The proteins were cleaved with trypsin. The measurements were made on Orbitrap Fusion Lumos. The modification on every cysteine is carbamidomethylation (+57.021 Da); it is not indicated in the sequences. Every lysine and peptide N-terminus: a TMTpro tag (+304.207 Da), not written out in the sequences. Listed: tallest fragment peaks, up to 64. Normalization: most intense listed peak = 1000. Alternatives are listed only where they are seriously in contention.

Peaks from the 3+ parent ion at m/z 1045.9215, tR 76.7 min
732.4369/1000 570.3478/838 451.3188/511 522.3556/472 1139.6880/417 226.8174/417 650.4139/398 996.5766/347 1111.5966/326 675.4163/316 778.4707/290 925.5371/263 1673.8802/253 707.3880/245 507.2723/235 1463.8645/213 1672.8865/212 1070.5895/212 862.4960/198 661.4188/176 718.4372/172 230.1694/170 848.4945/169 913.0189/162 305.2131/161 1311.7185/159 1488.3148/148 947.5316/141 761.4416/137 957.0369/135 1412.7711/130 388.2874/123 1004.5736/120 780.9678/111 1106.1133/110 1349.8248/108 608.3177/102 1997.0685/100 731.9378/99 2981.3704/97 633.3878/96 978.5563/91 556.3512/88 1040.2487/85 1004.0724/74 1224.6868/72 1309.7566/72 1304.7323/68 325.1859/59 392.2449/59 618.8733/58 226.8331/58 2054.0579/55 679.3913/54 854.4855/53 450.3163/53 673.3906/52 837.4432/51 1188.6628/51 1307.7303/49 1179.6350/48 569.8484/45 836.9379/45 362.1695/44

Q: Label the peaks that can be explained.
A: 451.3188 -> y1, 522.3556 -> y2, 650.4139 -> y3, 778.4707 -> y4, 925.5371 -> y5, 996.5766 -> y6, 1111.5966 -> y7, 1224.6868 -> y8, 1311.7185 -> y9, 1412.7711 -> y10, 1672.8865 -> y12, 836.9379 -> y12²⁺, 1997.0685 -> y15, 392.2449 -> b1, 507.2723 -> b2, 608.3177 -> b3, 707.3880 -> b4, 1139.6880 -> b5, 570.3478 -> b5²⁺, 618.8733 -> b6²⁺, 1349.8248 -> b7, 675.4163 -> b7²⁺, 1463.8645 -> b8, 732.4369 -> b8²⁺, 780.9678 -> b9²⁺, 862.4960 -> b10²⁺, 913.0189 -> b11²⁺, 1070.5895 -> b14²⁺, 1106.1133 -> b15²⁺, 1179.6350 -> b16²⁺, 633.3878 -> y3-NH3, 761.4416 -> y4-NH3, 947.5316 -> b12-H2O²⁺, 1004.0724 -> b13-H2O²⁺, 679.3913 -> a4, 1040.2487 -> p-NH3³⁺, 325.1859 -> int PLN, 362.1695 -> int PYT, 305.2131 -> cleaved tag, 837.4432 -> y12²⁺ iso1, 1004.5736 -> b13-H2O²⁺ iso1, 1673.8802 -> y12 iso1

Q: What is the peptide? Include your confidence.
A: SDTVKPLNPYTSIDAFQQAK (0.99)

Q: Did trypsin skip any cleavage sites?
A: No site was missed.

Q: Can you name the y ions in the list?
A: y1, y2, y3, y4, y5, y6, y7, y8, y9, y10, y12 and y15.

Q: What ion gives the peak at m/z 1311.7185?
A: You are looking at y9 at m/z 1311.7185, which corresponds to the last 9 residues (SIDAFQQAK), charge 1+.